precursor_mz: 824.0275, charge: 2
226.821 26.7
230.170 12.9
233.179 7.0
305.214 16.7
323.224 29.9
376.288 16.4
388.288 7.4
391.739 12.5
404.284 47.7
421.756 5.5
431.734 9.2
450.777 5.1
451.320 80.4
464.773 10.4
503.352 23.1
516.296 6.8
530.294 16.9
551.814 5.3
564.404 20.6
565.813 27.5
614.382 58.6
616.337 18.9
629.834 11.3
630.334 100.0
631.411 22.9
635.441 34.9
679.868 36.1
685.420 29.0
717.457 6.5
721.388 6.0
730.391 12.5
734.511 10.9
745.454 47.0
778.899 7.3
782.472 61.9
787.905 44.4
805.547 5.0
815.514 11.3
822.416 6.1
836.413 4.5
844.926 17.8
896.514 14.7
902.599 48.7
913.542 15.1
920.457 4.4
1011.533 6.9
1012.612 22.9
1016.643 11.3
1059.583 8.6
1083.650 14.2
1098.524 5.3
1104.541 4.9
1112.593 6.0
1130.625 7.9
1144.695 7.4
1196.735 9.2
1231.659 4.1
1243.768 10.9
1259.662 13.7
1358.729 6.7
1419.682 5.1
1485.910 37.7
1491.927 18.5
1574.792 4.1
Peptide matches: {"[TMTpro]-VVQNPAVAIK[TMTpro]": "99%"}
Modifications: a TMTpro tag on the N-terminus and a TMTpro tag on K10; Formula: C63[13C]14H133N15[15N]4O19; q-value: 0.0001; Measured neutral mass: 1646.040 Da
Annotation:
| m/z | ion |
|---|---|
| 305.214 | intact tag |
| 376.288 | a1 |
| 404.284 | b1 |
| 451.320 | y1 |
| 503.352 | b2 |
| 564.404 | y2 |
| 614.382 | b3-NH3 |
| 631.411 | b3 |
| 635.441 | y3 |
| 717.457 | a4 |
| 734.511 | y4 |
| 745.454 | b4 |
| 805.547 | y5 |
| 815.514 | precursor-NH3²⁺ |
| 896.514 | b6-NH3 |
| 902.599 | y6 |
| 913.542 | b6 |
| 1012.612 | b7 |
| 1016.643 | y7 |
| 1083.650 | b8 |
| 1144.695 | y8 |
| 1196.735 | b9 |
| 1243.768 | y9 |

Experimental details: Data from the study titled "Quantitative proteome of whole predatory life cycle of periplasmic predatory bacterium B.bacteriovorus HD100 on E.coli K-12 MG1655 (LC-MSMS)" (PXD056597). The sample was prepared from Bdellovibrio bacteriovorus HD100. Experimental condition: strain: HD100 and K-12 MG1655; material: cell pellet; genotype: wild type; medium: Ca/HEPES buffer. Digest: trypsin. Instrument | Orbitrap Fusion Lumos.